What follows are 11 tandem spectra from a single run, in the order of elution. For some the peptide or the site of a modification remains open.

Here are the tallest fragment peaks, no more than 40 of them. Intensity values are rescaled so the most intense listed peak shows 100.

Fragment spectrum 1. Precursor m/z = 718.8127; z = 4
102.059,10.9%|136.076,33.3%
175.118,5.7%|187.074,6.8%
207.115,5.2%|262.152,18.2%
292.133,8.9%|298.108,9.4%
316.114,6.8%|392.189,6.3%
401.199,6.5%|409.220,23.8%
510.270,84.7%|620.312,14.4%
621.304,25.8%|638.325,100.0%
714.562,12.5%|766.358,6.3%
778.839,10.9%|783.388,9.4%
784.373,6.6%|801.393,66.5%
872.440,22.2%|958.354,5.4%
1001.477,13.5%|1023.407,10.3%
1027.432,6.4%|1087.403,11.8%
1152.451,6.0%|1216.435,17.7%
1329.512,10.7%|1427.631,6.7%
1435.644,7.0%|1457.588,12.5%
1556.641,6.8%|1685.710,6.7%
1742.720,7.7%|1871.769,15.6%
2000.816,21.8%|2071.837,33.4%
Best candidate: M[Oxidation]DRC[Glutathione]FLELQVEGEEAYQTFSR
Confidence: high
Runners-up: n/a
Modifications: oxidation on M1 and glutathionylation on C4 | Calculated monoisotopic mass: 2871.2150 Da | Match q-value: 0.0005
Annotated peaks: 638.325 [y5], 510.270 [y4], 801.393 [y6], 2071.837 [b15], 136.076 [imm(Y)], 621.304 [y5-NH3], 409.220 [y3], 872.440 [y7], 2000.816 [b14], 262.152 [y2], 1216.435 [b7], 1871.769 [b13], 620.312 [y5-H2O], 1001.477 [y8], 1457.588 [b9], 714.562 [prec-NH3^4], 1087.403 [b6], 778.839 [b10^2], 1329.512 [b8], 1023.407 [b6-CH4SO], 783.388 [y6-H2O], 1742.720 [b12], 187.074 [EG internal], 1556.641 [b10], 316.114 [EGE internal], 1685.710 [b11], 784.373 [y6-NH3], 401.199 [y6^2], 1027.432 [b15-H2O^2], 392.189 [y3-NH3], 1152.451 [b7-CH4SO], 175.118 [y1]

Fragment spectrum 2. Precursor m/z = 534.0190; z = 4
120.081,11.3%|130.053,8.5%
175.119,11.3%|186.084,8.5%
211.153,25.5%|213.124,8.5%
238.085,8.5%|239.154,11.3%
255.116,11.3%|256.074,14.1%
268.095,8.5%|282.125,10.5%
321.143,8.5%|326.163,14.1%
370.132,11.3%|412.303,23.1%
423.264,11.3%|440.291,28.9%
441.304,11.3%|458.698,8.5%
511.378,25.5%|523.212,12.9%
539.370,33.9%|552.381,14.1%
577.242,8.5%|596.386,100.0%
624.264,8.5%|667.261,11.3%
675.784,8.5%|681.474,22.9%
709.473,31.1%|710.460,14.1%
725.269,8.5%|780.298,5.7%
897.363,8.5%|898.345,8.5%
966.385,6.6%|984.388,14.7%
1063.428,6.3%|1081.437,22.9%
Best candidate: RVALVGLGQSAPSTAAAC[Glutathione]R
Confidence: high
Runners-up: n/a
Modifications: glutathionylation on C18 | Calculated monoisotopic mass: 2132.0467 Da | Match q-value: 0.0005
Annotated peaks: 596.386 [b6], 539.370 [b5], 709.473 [b7], 440.291 [b4], 412.303 [a4], 1081.437 [y8], 681.474 [a7], 984.388 [y7], 175.119 [y1], 239.154 [b2-NH3], 423.264 [b4-NH3], 675.784 [y11-NH3^2], 725.269 [y4], 897.363 [y6], 966.385 [y7-H2O], 1063.428 [y8-H2O]

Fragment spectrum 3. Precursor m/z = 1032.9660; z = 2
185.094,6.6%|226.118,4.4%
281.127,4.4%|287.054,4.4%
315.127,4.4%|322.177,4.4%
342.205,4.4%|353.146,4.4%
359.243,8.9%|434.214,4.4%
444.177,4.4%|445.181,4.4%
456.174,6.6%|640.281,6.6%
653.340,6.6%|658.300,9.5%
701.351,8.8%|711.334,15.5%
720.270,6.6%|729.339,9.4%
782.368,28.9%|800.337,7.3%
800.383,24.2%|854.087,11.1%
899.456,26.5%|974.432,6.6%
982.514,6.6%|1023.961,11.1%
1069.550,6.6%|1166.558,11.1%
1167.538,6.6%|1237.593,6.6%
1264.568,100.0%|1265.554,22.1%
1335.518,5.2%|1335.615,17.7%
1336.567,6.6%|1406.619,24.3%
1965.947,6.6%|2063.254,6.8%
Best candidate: AGGEETLAAPST[Phospho]PADAADALR isolated at M+1
Confidence: high
Runners-up: AGGEETLAAPS[Phospho]TPADAADALR isolated at M+1 - very low
Positional isomers that this scan does not fully resolve.
Modifications: phosphorylation on T12 | Calculated monoisotopic mass: 2062.9208 Da
Annotated peaks for the leading candidate: 1264.568 [y12], 782.368 [b9-H2O], 899.456 [y9], 1406.619 [y14], 800.383 [b9], 1335.615 [y13], 711.334 [b8-H2O], 1023.961 [prec-NH3^2], 1166.558 [y12-H3PO4], 658.300 [b7], 729.339 [b8], 359.243 [y3], 701.351 [a8], 185.094 [PS internal], 640.281 [b7-H2O], 982.514 [y10-H3PO4], 1237.593 [y13-H3PO4], 315.127 [b4], 444.177 [b5]

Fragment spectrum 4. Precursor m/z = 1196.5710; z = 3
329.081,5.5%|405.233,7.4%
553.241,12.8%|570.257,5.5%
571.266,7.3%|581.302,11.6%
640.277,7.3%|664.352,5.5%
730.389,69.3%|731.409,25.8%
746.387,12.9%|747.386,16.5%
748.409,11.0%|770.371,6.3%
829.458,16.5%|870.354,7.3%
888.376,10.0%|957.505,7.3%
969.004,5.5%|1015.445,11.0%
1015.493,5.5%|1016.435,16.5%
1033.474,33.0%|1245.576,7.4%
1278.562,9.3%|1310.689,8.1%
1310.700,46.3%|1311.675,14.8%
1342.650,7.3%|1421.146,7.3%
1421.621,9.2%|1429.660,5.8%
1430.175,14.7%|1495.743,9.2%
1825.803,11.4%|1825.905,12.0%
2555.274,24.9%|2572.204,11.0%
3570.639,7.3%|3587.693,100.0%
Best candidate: QQQGQSFTQPQQQQSQ[Deamidated]SFGQPQQQVPVEVMR
Confidence: very low
Runners-up: QQQGQSFTQPQQQ[Deamidated]QSQSFGQPQQQVPVEVMR - very low; QQQGQSFTQPQQQQ[Deamidated]SQSFGQPQQQVPVEVMR - very low; QQQGQSFTQPQQ[Deamidated]QQSQSFGQPQQQVPVEVMR - very low
Positional isomers that this scan does not fully resolve.
Annotated peaks for the leading candidate: 3587.693 [prec], 730.389 [y6], 1033.474 [b9], 2555.274 [y22], 829.458 [y7], 1016.435 [b9-NH3], 553.241 [b5-NH3], 581.302 [PQQQV internal], 1015.445 [b9-H2O], 888.376 [b8-NH3], 1495.743 [y13], 1310.689 [y11], 405.233 [y3], 957.505 [y8], 640.277 [b6-NH3], 570.257 [b5]

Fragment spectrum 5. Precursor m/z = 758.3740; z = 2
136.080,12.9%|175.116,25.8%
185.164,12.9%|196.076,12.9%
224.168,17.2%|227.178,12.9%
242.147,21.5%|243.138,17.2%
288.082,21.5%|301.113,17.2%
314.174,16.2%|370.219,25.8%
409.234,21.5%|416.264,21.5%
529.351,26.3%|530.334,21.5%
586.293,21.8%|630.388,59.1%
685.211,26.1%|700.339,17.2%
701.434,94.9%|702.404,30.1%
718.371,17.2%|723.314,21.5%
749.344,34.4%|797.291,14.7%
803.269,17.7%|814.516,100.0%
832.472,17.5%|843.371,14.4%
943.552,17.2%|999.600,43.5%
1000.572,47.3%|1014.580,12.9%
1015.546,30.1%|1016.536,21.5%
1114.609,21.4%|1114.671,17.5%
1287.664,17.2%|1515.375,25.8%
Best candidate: NN[Deamidated]GDDGQIATLLQR
Confidence: high
Runners-up: N[Deamidated]NGDDGQIATLLQR - very low
Positional isomers that this scan does not fully resolve.
Modifications: deamidation on N2 | Calculated monoisotopic mass: 1514.7325 Da
Annotated peaks for the leading candidate: 814.516 [y7], 701.434 [y6], 630.388 [y5], 999.600 [y9], 529.351 [y4], 685.211 [b7-NH3], 175.116 [y1], 416.264 [y3], 288.082 [N[Deamidated]GD internal], 1114.609 [y10], 301.113 [DGQ internal], 797.291 [b8-H2O], 227.178 [LL internal]

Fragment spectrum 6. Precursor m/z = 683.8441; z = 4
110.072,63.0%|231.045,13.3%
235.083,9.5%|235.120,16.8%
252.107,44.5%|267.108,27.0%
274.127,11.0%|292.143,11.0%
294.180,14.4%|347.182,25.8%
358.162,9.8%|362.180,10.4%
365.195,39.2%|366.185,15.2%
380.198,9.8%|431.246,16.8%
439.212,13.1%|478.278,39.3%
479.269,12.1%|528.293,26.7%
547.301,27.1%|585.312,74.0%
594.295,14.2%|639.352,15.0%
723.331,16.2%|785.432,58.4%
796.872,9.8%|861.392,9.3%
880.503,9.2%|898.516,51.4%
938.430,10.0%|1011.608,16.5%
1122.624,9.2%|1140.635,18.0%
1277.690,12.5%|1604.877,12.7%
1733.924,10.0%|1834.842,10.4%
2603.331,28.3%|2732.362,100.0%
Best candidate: HNIIC[Glutathione]IEDLVHEILTVGPHFK
Confidence: high
Runners-up: n/a
Modifications: glutathionylation on C5 | Calculated monoisotopic mass: 2731.3462 Da | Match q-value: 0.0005
Annotated peaks: 2732.362 [prec], 585.312 [y5], 110.072 [imm(H)], 785.432 [y7], 898.516 [y8], 252.107 [b2], 478.278 [b4], 365.195 [b3], 267.108 [HE internal], 528.293 [y4], 347.182 [b3-H2O], 1140.635 [y10], 431.246 [y3], 235.120 [PH internal], 1011.608 [y9], 639.352 [y11^2], 294.180 [y2], 439.212 [GPHF internal], 1604.877 [y14], 1277.690 [y11], 1834.842 [b13], 1733.924 [y15], 796.872 [b11^2], 358.162 [IED internal], 235.083 [b2-NH3], 861.392 [b12^2], 880.503 [y8-H2O], 1122.624 [y10-H2O]

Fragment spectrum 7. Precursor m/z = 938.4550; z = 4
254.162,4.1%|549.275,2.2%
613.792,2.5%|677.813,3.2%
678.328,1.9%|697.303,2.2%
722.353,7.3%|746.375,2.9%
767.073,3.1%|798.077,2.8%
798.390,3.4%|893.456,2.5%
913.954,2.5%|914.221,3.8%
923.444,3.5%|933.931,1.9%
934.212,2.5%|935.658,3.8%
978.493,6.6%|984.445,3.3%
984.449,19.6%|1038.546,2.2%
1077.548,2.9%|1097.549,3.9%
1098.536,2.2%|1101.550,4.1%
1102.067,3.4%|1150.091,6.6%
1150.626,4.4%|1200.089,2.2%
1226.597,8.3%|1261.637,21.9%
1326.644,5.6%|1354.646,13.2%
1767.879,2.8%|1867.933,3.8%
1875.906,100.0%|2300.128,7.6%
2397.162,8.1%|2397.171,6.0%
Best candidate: PRPAAGGDFDIEQPPVHT[Phospho]PSPRSPSVGEFELVER
Confidence: low
Runners-up: PRPAAGGDFDIEQPPVHTPSPRS[Phospho]PSVGEFELVER - very low; PRPAAGGDFDIEQPPVHTPS[Phospho]PRSPSVGEFELVER - very low
Positional isomers that this scan does not fully resolve.
Annotated peaks for the leading candidate: 1875.906 [prec^2], 1261.637 [y11], 984.449 [b10], 1354.646 [b13], 1226.597 [b12], 2397.162 [y21], 2300.128 [y20], 722.353 [b8], 978.493 [y8], 1150.091 [y21-H3PO4^2], 1326.644 [a13], 1101.550 [y20-H3PO4^2], 254.162 [b2], 1097.549 [b11], 1867.933 [b18-H3PO4], 677.813 [b13^2], 1077.548 [y9], 1767.879 [b17-NH3], 934.212 [prec-NH3^4], 893.456 [y16^2], 613.792 [b12^2], 913.954 [prec-H3PO4^4], 549.275 [b11^2]

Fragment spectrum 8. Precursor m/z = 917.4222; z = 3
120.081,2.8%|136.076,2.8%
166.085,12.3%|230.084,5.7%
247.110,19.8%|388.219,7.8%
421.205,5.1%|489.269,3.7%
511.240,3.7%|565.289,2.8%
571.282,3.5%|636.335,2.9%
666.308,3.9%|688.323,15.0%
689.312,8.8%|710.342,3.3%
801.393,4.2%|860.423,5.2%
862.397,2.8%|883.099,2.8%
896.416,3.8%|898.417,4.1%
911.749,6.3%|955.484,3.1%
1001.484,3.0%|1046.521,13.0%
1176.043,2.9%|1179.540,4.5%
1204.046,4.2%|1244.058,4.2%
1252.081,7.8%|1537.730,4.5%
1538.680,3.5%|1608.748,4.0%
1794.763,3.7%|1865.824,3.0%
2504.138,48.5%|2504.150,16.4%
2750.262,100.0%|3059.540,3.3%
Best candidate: VM[Oxidation]PGGLADQAWAAASANAW[Trp->Kynurenin]AERDEDK
Confidence: very low
Runners-up: VM[Oxidation]PGGLADQAW[Trp->Kynurenin]AAASANAWAERDEDK - very low
Positional isomers that this scan does not fully resolve.
Annotated peaks for the leading candidate: 2504.138 [y24], 247.110 [b2], 689.312 [y12-H2O^2], 911.749 [prec-NH3^3], 1204.046 [y23^2], 1244.058 [y24-NH3^2], 1608.748 [y15], 571.282 [b6], 1865.824 [y17], 862.397 [y7]

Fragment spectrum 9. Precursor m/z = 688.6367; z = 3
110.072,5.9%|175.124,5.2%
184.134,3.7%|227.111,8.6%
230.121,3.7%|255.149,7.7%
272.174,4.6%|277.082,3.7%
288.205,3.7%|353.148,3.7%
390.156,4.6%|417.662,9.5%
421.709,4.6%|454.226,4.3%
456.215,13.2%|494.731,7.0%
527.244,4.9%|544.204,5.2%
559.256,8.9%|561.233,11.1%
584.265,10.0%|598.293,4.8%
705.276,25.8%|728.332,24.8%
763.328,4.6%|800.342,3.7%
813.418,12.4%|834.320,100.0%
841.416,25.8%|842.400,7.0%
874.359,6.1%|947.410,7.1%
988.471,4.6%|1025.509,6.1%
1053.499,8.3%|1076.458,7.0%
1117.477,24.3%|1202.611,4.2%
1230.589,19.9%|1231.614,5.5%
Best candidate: SRPDQSGLM[Oxidation]ELPGC[Glutathione]PR
Confidence: low
Runners-up: n/a
Annotated peaks: 834.320 [y5], 841.416 [b8], 728.332 [b7], 1117.477 [b10], 1230.589 [b11], 456.215 [b4], 813.418 [a8], 417.662 [y5^2], 559.256 [b10^2], 227.111 [b2-NH3], 1053.499 [b10-CH4SO], 255.149 [y2-NH3], 947.410 [y6], 494.731 [b9^2], 1076.458 [y7], 272.174 [y2], 988.471 [b9]

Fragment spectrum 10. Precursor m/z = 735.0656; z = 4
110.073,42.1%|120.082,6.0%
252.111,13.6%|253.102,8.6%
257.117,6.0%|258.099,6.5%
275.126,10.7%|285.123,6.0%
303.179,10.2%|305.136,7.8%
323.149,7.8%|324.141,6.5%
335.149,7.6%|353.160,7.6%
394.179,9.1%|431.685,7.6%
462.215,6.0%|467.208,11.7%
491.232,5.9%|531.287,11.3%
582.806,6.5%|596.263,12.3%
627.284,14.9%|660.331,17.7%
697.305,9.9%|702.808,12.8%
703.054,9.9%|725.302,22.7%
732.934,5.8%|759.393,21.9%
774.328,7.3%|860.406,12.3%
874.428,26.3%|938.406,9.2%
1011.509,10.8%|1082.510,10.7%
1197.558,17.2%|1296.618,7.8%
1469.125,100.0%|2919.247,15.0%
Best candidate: HNAAAMEHATAGAC[Glutathione]VDAHDVEVEGAR
Confidence: high
Runners-up: n/a
Modifications: glutathionylation on C14 | Calculated monoisotopic mass: 2936.2236 Da | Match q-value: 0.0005
Annotated peaks: 1469.125 [prec^2], 110.073 [imm(H)], 874.428 [y8], 725.302 [b7], 759.393 [y7], 660.331 [y6], 1197.558 [y11], 252.111 [b2], 596.263 [b6], 467.208 [b9^2], 531.287 [y5], 1082.510 [y10], 303.179 [y3], 697.305 [a7], 394.179 [b4], 305.136 [b3-H2O], 323.149 [b3], 1296.618 [y12], 431.685 [b8^2]

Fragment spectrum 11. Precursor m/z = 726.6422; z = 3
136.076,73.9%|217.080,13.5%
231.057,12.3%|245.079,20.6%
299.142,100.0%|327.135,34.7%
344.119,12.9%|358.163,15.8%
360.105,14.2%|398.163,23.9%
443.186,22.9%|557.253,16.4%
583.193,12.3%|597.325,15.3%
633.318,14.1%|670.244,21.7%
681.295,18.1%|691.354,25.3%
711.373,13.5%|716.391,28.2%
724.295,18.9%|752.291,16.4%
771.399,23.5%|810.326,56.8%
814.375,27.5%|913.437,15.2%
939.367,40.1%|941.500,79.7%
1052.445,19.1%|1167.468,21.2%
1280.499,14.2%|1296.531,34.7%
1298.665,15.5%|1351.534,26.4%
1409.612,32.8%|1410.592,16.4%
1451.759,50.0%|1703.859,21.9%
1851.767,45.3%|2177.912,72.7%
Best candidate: YYGGNDVIDEIENLC[Glutathione]R
Confidence: high
Runners-up: n/a
Modifications: glutathionylation on C15 | Calculated monoisotopic mass: 2176.9041 Da | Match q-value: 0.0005
Annotated peaks: 299.142 [a2], 136.076 [imm(Y)], 2177.912 [prec], 810.326 [y4], 1851.767 [y14], 939.367 [y5], 327.135 [b2], 1296.531 [y8], 1409.612 [y9], 670.244 [b6], 1052.445 [y6], 752.291 [b7-NH3], 358.163 [IDE internal], 344.119 [GGND internal], 583.193 [y2]

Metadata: Experimental condition: organism: Hordeum vulgare; strain: Golden Promise; material: embryo; extract: phosphopeptide enrichment (HAMMOC, titania). Proteins were subjected to digestion with trypsin. The instrument in this experiment was TripleTOF 5600.